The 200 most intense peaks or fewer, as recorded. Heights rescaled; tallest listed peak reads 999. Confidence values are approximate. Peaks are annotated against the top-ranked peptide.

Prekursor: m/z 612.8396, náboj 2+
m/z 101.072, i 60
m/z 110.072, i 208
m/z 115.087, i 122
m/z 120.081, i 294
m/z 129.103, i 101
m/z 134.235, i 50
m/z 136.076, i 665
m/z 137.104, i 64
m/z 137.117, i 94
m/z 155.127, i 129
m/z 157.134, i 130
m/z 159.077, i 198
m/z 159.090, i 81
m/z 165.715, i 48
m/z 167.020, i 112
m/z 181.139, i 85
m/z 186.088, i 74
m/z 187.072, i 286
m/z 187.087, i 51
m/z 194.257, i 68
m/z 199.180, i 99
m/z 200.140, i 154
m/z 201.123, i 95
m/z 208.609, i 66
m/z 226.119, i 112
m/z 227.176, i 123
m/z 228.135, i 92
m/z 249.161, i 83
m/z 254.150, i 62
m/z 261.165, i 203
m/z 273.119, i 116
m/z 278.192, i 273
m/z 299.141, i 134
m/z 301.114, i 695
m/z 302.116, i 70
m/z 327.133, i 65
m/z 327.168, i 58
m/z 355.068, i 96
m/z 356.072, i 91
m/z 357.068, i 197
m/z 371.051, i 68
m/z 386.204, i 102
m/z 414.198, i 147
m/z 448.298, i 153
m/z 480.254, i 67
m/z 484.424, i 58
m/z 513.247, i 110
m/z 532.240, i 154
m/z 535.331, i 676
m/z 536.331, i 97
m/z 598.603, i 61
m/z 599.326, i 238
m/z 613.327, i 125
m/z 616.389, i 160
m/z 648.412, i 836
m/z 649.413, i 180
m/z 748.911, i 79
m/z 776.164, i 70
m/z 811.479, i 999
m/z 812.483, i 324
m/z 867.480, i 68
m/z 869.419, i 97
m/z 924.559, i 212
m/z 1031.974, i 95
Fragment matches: 181.139: y1 +R[+6.0201] | 278.192: y2 +P | 448.298: y4 +GL | 535.331: y5 +S | 648.412: y6 +I | 811.479: y7 +Y | 924.559: y8 +L | 187.072: b2 +DA | 301.114: b3 +N | 414.198: b4 +L | 261.165: y2-NH3 | 159.077: a2 | 273.119: a3 | 386.204: a4 | 186.088: internal-AN | 200.140: internal-NL-CO | 201.123: internal-IS | 228.135: internal-NL | 136.076: Y immonium | 302.116: b3 iso1 | 536.331: y5 iso1 | 649.413: y6 iso1 | 812.483: y7 iso1
Possible peptides:
1. DANLYISGLPR[+6.0201] - very high, 99%
Error: +3.3 ppm | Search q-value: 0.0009 | Source protein: ELAV-like protein 1 (ELAVL1, Q15717) | Observed mass: 1223.665 Da | Order not fixed by the main ion series: D1-A2, G8-L9

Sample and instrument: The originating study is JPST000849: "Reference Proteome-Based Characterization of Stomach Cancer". The specimen is from Homo sapiens. Sample details: strain: SNU-1; material: cells; health: stomach cancer; fraction: fraction 7. The digestion used trypsin. Instrument: Q Exactive; fragmentation: HCD.